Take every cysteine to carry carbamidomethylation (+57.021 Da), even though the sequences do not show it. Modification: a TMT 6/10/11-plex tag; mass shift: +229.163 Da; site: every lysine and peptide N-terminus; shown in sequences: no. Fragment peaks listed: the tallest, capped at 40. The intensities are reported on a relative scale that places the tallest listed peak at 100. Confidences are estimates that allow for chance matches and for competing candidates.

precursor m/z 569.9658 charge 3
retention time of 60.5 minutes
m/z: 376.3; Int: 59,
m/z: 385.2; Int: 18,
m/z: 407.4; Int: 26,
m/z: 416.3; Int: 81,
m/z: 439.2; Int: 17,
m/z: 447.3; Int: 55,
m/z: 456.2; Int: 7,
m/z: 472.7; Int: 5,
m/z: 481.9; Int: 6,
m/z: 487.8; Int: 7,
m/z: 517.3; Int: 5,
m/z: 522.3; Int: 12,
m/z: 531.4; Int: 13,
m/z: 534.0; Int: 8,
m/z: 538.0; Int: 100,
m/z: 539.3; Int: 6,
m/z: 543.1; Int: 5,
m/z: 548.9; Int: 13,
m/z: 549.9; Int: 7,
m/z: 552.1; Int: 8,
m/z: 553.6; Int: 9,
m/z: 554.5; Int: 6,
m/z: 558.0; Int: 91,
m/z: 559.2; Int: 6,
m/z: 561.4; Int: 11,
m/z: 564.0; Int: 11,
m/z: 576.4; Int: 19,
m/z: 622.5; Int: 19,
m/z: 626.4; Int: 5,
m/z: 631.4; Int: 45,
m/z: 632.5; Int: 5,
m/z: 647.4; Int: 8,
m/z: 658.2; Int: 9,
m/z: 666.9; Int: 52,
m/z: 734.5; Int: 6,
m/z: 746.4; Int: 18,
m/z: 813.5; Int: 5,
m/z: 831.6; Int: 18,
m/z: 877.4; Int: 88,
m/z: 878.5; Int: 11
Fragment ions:
376.3,y1
447.3,y2
576.4,y3
647.4,y4
734.5,y5
831.6,y6
416.3,y6++
481.9,y7++
746.4,b4
877.4,b5
439.2,b5++
487.8,b6++
531.4,b7++
631.4,b9++
666.9,b10++
813.5,y6-H2O
407.4,y6-H2O++
472.7,y7-H2O++
522.3,b7-H2O++
558.0,b8-H2O++
622.5,b9-H2O++
564.0,precursor-H2O+++
878.5,b5 M+1
Sequences that fit:
#1 CLENMPSAEAK [confident, 99%]
Elemental formula: C66[13C]8H124N16[15N]2O23S2
Theoretical neutral mass: 1706.8737 Da
Precursor mass error: +1.1 ppm
Cleavages seen: 7 of 10
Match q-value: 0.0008
Protein match: Dynactin subunit 4 (DCTN4, Q9UJW0)
Protein positions: 54-64
Species: Homo sapiens
Neutral mass: 1706.876 Da

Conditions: organism=Homo sapiens. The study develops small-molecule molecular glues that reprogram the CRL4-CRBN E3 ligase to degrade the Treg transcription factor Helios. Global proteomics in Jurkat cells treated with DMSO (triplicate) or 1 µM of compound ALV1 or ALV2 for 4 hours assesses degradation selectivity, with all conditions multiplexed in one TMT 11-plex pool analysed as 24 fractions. Experimental condition: run type: fraction series; strain: Jurkat; material: cells; health: T-cell acute lymphoblastic leukemia cell line; time: 4 hours; tmt channels: vehicle (DMSO) x3, ALV1 1 µM, ALV2 1 µM; fraction: 23. Digestion of the proteins employed trypsin. Which instrument and fragmentation? Orbitrap Fusion Lumos and CID. Fragment tolerance: 0.5 m/z.